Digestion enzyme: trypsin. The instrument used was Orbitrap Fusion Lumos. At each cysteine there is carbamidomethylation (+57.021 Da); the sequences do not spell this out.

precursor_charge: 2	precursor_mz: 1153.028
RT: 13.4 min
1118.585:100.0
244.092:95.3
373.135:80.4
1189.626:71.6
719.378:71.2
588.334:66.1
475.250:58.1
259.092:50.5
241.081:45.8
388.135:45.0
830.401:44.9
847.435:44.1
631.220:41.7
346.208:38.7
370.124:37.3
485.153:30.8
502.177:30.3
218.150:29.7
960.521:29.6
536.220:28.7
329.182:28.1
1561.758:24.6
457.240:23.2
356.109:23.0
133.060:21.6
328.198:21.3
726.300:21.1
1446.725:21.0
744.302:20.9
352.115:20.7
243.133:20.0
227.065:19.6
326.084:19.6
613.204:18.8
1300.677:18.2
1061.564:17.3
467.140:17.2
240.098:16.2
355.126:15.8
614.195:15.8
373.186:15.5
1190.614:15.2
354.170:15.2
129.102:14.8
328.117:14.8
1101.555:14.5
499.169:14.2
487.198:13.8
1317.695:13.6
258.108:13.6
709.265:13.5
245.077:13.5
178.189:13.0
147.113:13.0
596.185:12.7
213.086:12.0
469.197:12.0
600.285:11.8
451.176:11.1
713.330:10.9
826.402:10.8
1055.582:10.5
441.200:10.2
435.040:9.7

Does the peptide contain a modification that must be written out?
No.

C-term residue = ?
Lysine, i.e. K.

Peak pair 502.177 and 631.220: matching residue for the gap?
Measured gap 129.043 versus residue mass 129.043: a match to glutamate (E).

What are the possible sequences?
DQEEELDEQAGTIQMLEQAK 99%

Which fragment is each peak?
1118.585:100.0 y10
244.092:95.3 b2
373.135:80.4 b3
1189.626:71.6 y11
719.378:71.2 y6
588.334:66.1 y5
475.250:58.1 y4
259.092:50.5 internal EE
241.081:45.8 internal EE-H2O
388.135:45.0 internal EEE
830.401:44.9 y7-NH3
847.435:44.1 y7
631.220:41.7 b5
346.208:38.7 y3
370.124:37.3 internal EEE-H2O
485.153:30.8 b4-NH3
502.177:30.3 b4
218.150:29.7 y2
960.521:29.6 y8
536.220:28.7 unknown
329.182:28.1 y3-NH3
1561.758:24.6 y14
457.240:23.2 y4-H2O
356.109:23.0 b3-NH3
133.060:21.6 unknown
328.198:21.3 y3-H2O
726.300:21.1 b6-H2O
1446.725:21.0 y13
744.302:20.9 b6
352.115:20.7 unknown
243.133:20.0 internal EL
227.065:19.6 b2-NH3
326.084:19.6 unknown
613.204:18.8 b5-H2O
1300.677:18.2 unknown
1061.564:17.3 y9
467.140:17.2 unknown
240.098:16.2 internal QE-H2O
355.126:15.8 b3-H2O
614.195:15.8 b5-NH3
373.186:15.5 unknown
1190.614:15.2 unknown
354.170:15.2 unknown
129.102:14.8 y1-H2O
328.117:14.8 unknown
1101.555:14.5 y10-NH3
499.169:14.2 unknown
487.198:13.8 unknown
1317.695:13.6 unknown
258.108:13.6 internal QE
709.265:13.5 unknown
245.077:13.5 internal DE
178.189:13.0 unknown
147.113:13.0 y1
596.185:12.7 unknown
213.086:12.0 unknown
469.197:12.0 unknown
600.285:11.8 unknown
451.176:11.1 unknown
713.330:10.9 unknown
826.402:10.8 unknown
1055.582:10.5 unknown
441.200:10.2 unknown
435.040:9.7 unknown

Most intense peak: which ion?
The peak at m/z 1118.585 is y10: the last 10 residues (GTIQMLEQAK), charge 1+.

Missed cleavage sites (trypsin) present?
No missed sites.

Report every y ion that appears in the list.
y1, y2, y3, y4, y5, y6, y7, y8, y9, y10, y11, y13 and y14.

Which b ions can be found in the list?
b2, b3, b4, b5 and b6.